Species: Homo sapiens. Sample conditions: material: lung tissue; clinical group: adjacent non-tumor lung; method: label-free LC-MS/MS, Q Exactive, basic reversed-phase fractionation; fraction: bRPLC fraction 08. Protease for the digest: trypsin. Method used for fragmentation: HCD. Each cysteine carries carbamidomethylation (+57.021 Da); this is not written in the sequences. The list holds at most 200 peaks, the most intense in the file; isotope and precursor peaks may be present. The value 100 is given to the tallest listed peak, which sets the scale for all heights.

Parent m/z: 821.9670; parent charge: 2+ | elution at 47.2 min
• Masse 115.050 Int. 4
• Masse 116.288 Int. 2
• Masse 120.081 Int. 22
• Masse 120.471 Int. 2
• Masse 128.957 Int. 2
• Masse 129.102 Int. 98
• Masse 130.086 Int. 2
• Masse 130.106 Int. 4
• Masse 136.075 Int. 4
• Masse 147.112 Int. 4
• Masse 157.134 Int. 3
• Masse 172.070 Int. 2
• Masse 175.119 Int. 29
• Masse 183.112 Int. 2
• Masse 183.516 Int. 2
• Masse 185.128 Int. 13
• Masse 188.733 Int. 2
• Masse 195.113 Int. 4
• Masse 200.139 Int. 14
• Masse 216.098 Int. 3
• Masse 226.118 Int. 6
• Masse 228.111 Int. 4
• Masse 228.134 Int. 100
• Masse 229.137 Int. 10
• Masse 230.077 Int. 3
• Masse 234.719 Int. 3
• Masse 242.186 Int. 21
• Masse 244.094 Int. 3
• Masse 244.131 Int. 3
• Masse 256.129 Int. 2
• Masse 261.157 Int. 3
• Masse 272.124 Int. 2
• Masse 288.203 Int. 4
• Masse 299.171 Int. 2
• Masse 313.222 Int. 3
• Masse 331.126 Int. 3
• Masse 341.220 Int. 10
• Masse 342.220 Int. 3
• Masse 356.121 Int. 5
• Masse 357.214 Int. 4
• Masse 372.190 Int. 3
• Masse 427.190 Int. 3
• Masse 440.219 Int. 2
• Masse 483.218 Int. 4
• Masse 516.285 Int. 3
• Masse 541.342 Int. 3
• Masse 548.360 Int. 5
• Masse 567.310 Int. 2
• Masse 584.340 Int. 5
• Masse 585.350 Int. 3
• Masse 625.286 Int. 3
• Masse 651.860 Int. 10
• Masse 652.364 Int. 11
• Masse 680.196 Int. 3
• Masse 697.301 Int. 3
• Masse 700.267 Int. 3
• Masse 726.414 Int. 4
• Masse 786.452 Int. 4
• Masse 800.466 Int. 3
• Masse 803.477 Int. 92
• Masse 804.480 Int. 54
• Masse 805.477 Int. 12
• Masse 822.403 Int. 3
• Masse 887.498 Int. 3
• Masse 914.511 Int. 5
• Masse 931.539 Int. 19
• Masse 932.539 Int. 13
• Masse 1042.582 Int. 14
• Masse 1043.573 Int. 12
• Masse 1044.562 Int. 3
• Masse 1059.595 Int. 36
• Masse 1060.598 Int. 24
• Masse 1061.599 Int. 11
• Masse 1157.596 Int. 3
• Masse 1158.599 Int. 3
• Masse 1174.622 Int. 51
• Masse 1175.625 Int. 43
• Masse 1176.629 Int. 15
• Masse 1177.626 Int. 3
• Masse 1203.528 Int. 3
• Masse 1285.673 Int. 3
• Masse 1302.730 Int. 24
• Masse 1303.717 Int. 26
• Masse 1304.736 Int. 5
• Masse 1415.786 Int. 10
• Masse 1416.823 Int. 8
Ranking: {"[+43.0058]-ALLKDQQPGTFLLR": "99%"}
Chemical formula: C74H123N21O21; Precursor mass error: -0.5 ppm; Intensity explained: 71%; Bonds covered: 10 of 13; Residues whose order the peaks leave open: P8-T10, F11-L12
Annotation: 175.119 = y1, 288.203 = y2, 548.360 = y4, 803.477 = y7, 931.539 = y8, 1059.595 = y9, 1174.622 = y10, 1302.730 = y11, 651.860 = y11²⁺, 1415.786 = y12, 115.050 = b1, 228.134 = b2, 341.220 = b3, 584.340 = b5, 786.452 = y7-NH3, 914.511 = y8-NH3, 1157.596 = y10-NH3, 567.310 = b5-NH3, 200.139 = a2, 313.222 = a3, 216.098 = int(DQ-CO), 226.118 = int(QP), 242.186 = int(LK), 244.094 = int(DQ), 244.131 = int(KD), 256.129 = int(PGT), 357.214 = int(LKD), 372.190 = int(KDQ), 516.285 = int(PGTFL), 120.081 = imm(F), 229.137 = b2 iso1, 652.364 = y11²⁺ iso1, 804.480 = y7 iso1, 805.477 = y7 iso2, 932.539 = y8 iso1, 1060.598 = y9 iso1, 1061.599 = y9 iso2, 1158.599 = y10-NH3 iso1, 1175.625 = y10 iso1, 1176.629 = y10 iso2, 1177.626 = y10 iso3